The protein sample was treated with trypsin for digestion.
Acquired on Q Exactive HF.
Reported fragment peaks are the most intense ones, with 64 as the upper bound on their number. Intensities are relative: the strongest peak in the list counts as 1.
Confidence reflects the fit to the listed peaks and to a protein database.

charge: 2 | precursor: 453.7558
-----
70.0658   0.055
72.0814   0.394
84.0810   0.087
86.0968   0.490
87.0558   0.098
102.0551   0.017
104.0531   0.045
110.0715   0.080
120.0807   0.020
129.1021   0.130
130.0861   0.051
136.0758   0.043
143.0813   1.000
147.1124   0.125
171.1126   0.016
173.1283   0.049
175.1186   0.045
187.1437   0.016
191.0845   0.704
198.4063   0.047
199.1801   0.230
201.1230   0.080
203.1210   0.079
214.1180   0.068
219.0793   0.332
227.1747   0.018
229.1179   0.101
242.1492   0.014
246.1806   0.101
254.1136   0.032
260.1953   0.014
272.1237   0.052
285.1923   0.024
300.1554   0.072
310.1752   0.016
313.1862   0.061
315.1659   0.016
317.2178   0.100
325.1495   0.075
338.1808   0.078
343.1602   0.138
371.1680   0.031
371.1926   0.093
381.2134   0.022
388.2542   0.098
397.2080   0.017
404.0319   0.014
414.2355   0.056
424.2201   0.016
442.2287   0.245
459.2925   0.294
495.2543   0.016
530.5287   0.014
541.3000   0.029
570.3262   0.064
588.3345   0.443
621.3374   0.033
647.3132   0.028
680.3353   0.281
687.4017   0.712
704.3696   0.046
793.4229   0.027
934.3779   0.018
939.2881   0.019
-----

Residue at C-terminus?
Residue: lysine (K).

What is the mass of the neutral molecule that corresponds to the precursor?
905.497 Da, which is the difference m/z − 1.00728 multiplied by 2.

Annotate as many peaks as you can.
y1 at 147.11, y2 at 310.18, y3 at 381.21, y4 at 495.25, y6 at 680.34, y7 at 793.42, b2 at 227.17, y1-H2O at 129.10, y1-NH3 at 130.09, a2 at 199.18, immonium K-NH3 at 84.08, immonium L/I at 86.10, immonium N at 87.06, immonium Y at 136.08

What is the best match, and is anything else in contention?
LIGQNAYK (firm)
Probable co-eluting peptide: SMVEAAAVK, 2+, precursor 453.24. Ions: b2 at 219.08, y2 at 246.18, y3 at 317.22, y4 at 388.25, y5 at 459.29, y6 at 588.33, y7 at 687.40